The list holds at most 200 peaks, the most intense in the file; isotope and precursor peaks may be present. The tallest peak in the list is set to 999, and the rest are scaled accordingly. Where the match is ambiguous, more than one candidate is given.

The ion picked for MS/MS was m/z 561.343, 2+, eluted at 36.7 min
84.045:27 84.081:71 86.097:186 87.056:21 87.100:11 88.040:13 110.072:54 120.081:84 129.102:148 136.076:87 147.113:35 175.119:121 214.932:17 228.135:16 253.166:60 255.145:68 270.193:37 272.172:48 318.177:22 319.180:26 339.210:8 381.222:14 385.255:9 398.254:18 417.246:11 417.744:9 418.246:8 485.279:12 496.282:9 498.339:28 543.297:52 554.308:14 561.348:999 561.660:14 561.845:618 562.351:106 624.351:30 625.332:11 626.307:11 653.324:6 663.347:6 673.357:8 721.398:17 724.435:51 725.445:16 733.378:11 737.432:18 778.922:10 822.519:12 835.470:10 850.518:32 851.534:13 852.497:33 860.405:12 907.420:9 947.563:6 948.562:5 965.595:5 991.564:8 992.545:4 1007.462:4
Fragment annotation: 561.35 is prec^2, 561.85 is prec^2+i, 86.10 is imm(L/I), 175.12 is y1, 562.35 is prec^2+2i, 255.15 is y2-NH3, 253.17 is b2-NH3, 724.44 is y6, 272.17 is y2, 270.19 is b2, 852.50 is y7, 850.52 is b7, 624.35 is b5, 498.34 is y4, 84.05 is imm(E-H2O), 737.43 is b6, 398.25 is b3, 725.45 is y6+i, 381.22 is b3-NH3, 822.52 is a7, 417.25 is b7-NH3^2, 87.10 is imm(L/I)+i, 835.47 is y7-NH3, 385.26 is y3, 417.74 is b7-NH3^2+i, 496.28 is y8-NH3^2, 991.56 is y8-NH3, 418.25 is b7-NH3^2+2i, 947.56 is b8, 948.56 is b8+i
Call: IRQPEILPR
Probability correct: 0.99
Lower-ranked matches: -
Modified residues: none
Formula: C50H88N16O13
Calculated monoisotopic mass: 1120.6717 Da
Cleavages seen: 6 of 8
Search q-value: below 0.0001
Protein match: MORC family CW-type zinc finger protein 3 (Morc3, F7BJB9)
Location: 476-484
Protein's organism: Mus musculus
Neutral mass: 1120.671 Da
Residues the ladder does not order: I1-R2, P4-E5

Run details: The sample comes from Mus musculus. Recorded for this sample: material: nuclear extract; extract: GFP-trap immunoprecipitate. Proteins were proteolysed with trypsin. Note that the data were acquired on Q Exactive HF-X with HCD fragmentation.